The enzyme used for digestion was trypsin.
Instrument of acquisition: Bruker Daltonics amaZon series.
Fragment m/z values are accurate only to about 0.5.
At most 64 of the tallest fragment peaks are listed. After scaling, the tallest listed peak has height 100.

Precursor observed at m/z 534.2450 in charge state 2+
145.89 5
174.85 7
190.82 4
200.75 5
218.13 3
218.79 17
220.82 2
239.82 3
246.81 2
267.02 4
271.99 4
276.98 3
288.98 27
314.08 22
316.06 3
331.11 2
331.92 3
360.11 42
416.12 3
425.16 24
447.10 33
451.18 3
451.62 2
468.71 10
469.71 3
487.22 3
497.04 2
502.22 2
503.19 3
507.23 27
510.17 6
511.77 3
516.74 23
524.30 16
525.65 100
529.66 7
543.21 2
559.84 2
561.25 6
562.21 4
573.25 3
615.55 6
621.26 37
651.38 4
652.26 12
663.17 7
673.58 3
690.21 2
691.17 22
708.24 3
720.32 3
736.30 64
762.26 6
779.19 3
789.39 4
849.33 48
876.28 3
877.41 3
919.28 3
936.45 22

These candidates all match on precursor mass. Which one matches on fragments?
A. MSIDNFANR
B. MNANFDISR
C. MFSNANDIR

A, namely MSIDNFANR.

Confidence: 99%
Fragment annotation:
- 288.98: y(2)
- 360.11: y(3)
- 507.23: y(4)
- 621.26: y(5)
- 736.30: y(6)
- 849.33: y(7)
- 425.16: y(7)^2
- 936.45: y(8)
- 468.71: y(8)^2
- 447.10: b(4)
- 561.25: b(5)
- 708.24: b(6)
- 779.19: b(7)
- 314.08: b(3)-H2O
- 543.21: b(5)-H2O
- 690.21: b(6)-H2O
- 691.17: b(6)-NH3
- 762.26: b(7)-NH3
- 876.28: b(8)-NH3
- 525.65: prec-H2O^2